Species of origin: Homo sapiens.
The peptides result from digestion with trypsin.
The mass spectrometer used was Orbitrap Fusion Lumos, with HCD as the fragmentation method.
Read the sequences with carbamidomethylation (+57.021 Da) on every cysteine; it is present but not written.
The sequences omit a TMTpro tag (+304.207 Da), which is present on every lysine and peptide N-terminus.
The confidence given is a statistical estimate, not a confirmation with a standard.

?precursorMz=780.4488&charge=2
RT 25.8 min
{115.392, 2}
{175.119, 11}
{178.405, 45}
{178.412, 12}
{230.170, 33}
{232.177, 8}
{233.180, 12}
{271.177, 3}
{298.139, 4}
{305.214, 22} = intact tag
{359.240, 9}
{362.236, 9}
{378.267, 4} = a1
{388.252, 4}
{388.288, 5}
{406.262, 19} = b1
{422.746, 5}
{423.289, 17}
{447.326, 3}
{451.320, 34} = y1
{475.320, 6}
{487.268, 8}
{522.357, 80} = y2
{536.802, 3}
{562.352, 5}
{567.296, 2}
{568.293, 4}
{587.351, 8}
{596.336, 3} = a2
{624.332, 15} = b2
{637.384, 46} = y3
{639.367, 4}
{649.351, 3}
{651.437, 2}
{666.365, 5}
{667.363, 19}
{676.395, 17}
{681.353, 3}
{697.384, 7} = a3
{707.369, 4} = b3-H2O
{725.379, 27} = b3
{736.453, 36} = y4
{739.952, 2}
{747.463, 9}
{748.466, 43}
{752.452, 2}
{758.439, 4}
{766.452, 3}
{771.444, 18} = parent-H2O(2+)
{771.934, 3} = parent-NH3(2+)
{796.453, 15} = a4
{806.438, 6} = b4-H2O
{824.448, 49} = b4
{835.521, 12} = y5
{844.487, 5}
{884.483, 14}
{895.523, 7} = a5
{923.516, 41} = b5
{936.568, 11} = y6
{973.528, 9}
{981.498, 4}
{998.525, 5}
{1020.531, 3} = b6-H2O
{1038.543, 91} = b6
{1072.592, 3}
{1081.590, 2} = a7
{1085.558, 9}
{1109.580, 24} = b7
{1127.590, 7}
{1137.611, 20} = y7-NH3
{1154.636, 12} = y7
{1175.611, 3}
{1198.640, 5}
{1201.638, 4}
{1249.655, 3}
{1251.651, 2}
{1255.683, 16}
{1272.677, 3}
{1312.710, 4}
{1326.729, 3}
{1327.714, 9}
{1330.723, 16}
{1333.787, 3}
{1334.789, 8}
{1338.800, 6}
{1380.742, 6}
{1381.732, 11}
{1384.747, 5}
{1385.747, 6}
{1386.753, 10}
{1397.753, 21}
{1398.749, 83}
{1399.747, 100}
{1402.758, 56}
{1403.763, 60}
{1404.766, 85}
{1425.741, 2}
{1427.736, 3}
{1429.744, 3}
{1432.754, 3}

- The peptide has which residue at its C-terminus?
  Lysine [K].

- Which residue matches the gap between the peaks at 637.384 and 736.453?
  The two peaks differ by 99.069; this matches valine (V), residue mass 99.068.

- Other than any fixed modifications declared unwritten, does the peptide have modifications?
  Yes, list dioxidation on W2.

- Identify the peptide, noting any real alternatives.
  TW(+31.99)TVVDAK
Confidence in the match: strong

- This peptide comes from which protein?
  X-ray repair cross-complementing protein 5 (XRCC5, P13010), residues 275 to 282.

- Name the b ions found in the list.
  b1, b2, b3, b4, b5, b6 and b7.